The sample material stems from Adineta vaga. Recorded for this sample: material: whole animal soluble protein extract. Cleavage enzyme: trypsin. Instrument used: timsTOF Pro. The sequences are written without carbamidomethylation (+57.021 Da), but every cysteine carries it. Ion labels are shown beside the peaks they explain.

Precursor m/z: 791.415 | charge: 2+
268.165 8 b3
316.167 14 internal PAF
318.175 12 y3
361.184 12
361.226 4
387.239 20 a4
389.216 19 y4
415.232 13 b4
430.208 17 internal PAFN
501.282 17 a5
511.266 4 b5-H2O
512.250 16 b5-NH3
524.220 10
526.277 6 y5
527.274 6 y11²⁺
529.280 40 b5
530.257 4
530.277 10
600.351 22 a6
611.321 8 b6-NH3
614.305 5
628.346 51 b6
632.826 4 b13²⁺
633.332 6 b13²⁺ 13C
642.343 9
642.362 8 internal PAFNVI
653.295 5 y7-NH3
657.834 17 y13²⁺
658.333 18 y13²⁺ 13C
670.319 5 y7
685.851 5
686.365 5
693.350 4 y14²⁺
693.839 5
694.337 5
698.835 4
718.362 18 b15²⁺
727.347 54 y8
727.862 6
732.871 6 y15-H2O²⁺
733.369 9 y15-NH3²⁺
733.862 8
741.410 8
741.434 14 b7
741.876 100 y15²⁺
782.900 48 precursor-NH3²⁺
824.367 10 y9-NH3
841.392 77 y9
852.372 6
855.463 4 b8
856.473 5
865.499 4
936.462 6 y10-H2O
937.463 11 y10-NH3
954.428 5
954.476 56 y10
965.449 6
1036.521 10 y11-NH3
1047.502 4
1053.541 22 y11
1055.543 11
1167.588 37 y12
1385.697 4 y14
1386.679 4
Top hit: VPAFNVINGGSHAGNK
Reliability: 0.99
Mods: none | Chemical formula: C69H108N22O21 | Calculated mass: 1580.8059 Da | Matched intensity: 85% | Cleavages seen: 13 of 15 | Precursor neutral mass: 1580.815 Da | Order not shown by the fragments: G10-S11, G14-N15